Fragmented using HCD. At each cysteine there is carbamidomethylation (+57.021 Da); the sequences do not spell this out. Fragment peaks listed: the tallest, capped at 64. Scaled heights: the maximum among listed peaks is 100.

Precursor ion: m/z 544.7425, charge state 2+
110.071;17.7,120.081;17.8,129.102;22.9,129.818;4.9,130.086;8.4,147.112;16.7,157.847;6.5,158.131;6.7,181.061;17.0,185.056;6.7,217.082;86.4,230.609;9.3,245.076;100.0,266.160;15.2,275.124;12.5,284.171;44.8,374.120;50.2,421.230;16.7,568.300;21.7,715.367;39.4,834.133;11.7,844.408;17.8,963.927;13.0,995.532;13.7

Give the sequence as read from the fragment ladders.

The precursor is at m/z 544.7425, its charge is 2+, and its neutral mass is 1087.470 Da.

Starting from water plus a proton (19.018), the y series reads from the C-terminus:
y1 147.112: +128.094 = K
y2 284.171: +137.059 = H
y3 421.230: +137.059 = H
y4 568.300: +147.070 = F
y5 715.367: +147.067 = F
y6 844.408: +129.041 = E
The last y ion falls 244.07 short of MH+, which corresponds to a gap, perhaps D + E, or M(+15.99) + P

b series from the N-terminal end, starting value H+ (1.007):
b2 245.076: +244.069 = a gap, perhaps D + E, or M(+15.99) + P
b3 374.120: +129.044 = E

Combined: [244.069]EFFHHK. These steps give only the mass of each gap.

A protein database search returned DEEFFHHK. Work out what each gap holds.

DE accounts for the 244.069 gap (calc. 244.070).
The peptide's calculated mass is 1087.472 Da.

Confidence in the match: high
Fragment annotation: 110.071 Imm-H, 120.081 Imm-F, 129.102 y1-H2O, 130.086 y1-NH3, 147.112 y1, 217.082 a2, 245.076 b2, 266.160 y2-H2O, 275.124 internal HH, 284.171 y2, 374.120 b3, 421.230 y3, 568.300 y4, 715.367 y5, 844.408 y6